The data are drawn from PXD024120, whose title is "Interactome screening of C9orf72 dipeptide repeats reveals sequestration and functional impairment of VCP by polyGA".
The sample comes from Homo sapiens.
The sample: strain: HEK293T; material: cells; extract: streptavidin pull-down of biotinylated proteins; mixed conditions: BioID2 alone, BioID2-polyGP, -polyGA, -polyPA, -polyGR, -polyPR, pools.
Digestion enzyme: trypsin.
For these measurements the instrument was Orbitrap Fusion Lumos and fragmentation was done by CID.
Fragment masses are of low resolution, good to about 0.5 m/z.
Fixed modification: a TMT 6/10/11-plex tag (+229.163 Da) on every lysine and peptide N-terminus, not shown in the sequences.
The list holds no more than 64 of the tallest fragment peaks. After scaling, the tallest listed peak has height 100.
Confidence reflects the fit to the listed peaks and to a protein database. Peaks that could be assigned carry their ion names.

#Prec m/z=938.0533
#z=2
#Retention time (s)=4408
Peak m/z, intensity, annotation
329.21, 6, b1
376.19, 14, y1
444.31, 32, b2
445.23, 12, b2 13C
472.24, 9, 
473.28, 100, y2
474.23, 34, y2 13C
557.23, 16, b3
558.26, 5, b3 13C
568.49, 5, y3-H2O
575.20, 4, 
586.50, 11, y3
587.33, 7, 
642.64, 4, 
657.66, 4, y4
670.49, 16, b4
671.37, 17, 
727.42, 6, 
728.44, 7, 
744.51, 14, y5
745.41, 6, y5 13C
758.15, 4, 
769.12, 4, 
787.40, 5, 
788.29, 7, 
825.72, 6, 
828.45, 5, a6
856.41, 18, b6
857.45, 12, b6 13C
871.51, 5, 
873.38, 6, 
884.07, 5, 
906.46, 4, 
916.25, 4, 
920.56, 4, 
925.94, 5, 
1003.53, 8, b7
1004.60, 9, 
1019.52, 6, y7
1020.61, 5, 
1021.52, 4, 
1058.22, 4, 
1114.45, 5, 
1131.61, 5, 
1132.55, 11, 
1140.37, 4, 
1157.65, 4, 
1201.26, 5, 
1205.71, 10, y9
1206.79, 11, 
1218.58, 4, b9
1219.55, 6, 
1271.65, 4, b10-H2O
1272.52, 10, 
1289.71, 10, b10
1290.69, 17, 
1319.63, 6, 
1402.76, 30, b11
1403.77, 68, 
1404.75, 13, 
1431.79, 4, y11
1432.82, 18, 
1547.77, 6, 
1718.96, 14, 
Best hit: VDLLGEFQSALPK (0.99)
Modifications: only the fixed ones
Calculated monoisotopic mass: 1874.0919 Da
Precursor error: +0.1 ppm
Explained intensity: 53%
Backbone bonds with an ion: 11 of 12
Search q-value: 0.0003
Protein: Interferon-stimulated 20 kDa exonuclease-like 2 (ISG20L2, Q9H9L3)
Location: 116-128
Species: Homo sapiens
Residues whose order the peaks leave open: G5-E6